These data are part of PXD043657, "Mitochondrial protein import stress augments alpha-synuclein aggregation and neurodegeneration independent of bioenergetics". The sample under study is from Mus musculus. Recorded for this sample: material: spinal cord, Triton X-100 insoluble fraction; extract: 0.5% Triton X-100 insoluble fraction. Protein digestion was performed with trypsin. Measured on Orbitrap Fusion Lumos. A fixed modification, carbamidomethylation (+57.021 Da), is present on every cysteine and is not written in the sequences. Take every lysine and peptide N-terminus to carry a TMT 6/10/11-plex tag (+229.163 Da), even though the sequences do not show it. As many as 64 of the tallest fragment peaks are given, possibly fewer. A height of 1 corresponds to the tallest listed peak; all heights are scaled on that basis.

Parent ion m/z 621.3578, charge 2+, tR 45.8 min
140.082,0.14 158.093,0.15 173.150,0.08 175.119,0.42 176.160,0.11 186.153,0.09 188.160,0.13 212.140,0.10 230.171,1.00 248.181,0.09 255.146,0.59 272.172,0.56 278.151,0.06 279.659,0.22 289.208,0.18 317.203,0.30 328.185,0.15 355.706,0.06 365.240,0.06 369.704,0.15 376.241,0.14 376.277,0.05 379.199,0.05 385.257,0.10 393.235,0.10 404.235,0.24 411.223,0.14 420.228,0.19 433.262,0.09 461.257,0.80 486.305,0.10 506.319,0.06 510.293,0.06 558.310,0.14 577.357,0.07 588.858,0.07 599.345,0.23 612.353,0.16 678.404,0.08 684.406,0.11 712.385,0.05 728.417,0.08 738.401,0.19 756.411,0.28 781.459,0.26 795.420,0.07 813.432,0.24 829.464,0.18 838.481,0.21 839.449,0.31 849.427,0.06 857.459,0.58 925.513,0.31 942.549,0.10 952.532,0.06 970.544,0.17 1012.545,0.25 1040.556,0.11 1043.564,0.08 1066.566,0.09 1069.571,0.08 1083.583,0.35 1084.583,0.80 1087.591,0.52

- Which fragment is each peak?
  y1-NH3 158.093
y1 175.119
intact tag 230.171
y2-NH3 255.146
y2 272.172
a1 289.208
b1 317.203
a2 376.241
y3 385.257
b2 404.235
a3 433.262
b3 461.257
y4 486.305
internal PPTTI 510.293
b4 558.310
p-H2O 2+ 612.353
y6 684.406
a6 728.417
b6-H2O 738.401
b6 756.411
y7 781.459
a7 829.464
y8 838.481
b7-H2O 839.449
b7 857.459
y9 925.513
a8 942.549
b8-H2O 952.532
b8 970.544

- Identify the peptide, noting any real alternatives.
  SSGPPTTIPR, probability 0.99

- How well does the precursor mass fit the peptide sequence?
  The deviation from the calculated m/z of 621.3562 is +2.6 ppm.